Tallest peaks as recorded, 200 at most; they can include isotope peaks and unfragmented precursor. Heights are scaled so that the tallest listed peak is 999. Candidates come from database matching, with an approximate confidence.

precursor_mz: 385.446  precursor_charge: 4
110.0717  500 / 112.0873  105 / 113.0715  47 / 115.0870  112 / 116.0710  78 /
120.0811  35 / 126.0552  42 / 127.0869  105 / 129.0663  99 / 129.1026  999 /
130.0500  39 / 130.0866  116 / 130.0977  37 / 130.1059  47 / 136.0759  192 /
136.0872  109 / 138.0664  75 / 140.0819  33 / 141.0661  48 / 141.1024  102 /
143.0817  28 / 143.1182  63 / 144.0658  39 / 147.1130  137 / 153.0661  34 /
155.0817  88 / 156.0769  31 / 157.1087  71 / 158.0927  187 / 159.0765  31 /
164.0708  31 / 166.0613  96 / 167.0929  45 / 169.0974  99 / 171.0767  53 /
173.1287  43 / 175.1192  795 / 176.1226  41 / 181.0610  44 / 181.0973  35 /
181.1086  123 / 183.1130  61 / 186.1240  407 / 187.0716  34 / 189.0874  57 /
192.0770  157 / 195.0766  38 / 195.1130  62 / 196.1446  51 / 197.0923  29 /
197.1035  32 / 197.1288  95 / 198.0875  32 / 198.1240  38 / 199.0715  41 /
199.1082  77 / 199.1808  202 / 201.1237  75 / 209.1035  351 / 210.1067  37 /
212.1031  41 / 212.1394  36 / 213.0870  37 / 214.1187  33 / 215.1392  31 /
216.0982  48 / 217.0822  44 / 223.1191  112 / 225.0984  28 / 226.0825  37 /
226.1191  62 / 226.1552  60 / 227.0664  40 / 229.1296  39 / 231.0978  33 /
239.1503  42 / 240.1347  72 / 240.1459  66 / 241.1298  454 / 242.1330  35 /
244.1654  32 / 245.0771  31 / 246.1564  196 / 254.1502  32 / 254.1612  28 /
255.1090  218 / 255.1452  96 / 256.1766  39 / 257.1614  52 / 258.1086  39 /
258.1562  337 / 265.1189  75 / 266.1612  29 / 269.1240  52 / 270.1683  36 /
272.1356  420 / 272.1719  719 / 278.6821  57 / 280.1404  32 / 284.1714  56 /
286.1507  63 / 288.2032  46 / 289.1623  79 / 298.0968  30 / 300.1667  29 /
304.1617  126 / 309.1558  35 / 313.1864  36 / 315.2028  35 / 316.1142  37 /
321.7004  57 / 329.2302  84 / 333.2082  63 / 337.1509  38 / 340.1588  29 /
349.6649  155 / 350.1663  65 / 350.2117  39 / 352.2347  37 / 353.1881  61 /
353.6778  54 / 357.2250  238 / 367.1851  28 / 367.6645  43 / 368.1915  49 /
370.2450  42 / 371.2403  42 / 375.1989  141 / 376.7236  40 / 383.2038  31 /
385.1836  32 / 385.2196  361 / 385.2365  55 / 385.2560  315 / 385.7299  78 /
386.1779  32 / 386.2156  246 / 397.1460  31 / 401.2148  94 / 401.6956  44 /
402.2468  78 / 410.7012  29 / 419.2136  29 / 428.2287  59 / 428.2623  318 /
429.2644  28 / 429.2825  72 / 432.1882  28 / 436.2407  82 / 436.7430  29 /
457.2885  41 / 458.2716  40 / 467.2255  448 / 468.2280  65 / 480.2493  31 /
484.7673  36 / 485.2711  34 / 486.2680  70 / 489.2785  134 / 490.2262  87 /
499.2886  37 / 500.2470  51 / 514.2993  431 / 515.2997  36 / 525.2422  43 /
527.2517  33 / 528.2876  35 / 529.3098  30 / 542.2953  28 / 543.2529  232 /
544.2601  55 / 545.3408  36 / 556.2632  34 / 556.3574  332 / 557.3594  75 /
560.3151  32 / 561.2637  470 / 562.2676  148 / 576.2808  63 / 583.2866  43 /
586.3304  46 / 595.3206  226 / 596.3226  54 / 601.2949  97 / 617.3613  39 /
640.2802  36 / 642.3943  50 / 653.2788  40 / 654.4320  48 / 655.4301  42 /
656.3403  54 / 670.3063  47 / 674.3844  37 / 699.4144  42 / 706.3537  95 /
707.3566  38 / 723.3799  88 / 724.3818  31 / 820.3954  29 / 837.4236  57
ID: TRVEDTNQKYER (0.99)
Formula: C63H103N21O24
Monoisotopic mass: 1537.7485 Da
Explained intensity: 25%
Order taken from the database: T1-R2
Marked peaks: 175.12: y1 | 304.16: y2 | 467.23: y3 | 595.32: y4 | 723.38: y5 | 837.42: y6 | 419.21: y6^2+ | 527.25: y8^2+ | 258.16: b2 | 357.23: b3 | 486.27: b4 | 601.29: b5 | 157.11: y1-H2O | 158.09: y1-NH3 | 286.15: y2-H2O | 289.16: y4-H2O^2+ | 706.35: y5-NH3 | 353.19: y5-H2O^2+ | 353.68: y5-NH3^2+ | 820.40: y6-NH3 | 410.70: y6-NH3^2+ | 240.15: b2-H2O | 241.13: b2-NH3 | 583.29: b5-H2O | 329.23: a3 | 458.27: a4 | 385.22: internal RVE | 500.25: internal RVED | 112.09: Imm-R-NH3 | 136.08: Imm-Y | 176.12: y1 isotope | 242.13: b2-NH3 isotope | 468.23: y3 isotope | 596.32: y4 isotope | 707.36: y5-NH3 isotope | 724.38: y5 isotope

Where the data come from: In terms of species, the sample is from Mus musculus. Experimental condition: strain: C57BL/6J; material: isolated lung alveolar type 2 cells; genotype: Sftpc I73T knock-in (I73T/CreERT). For digestion, trypsin was used. How were the spectra acquired? On Q Exactive HF, using HCD.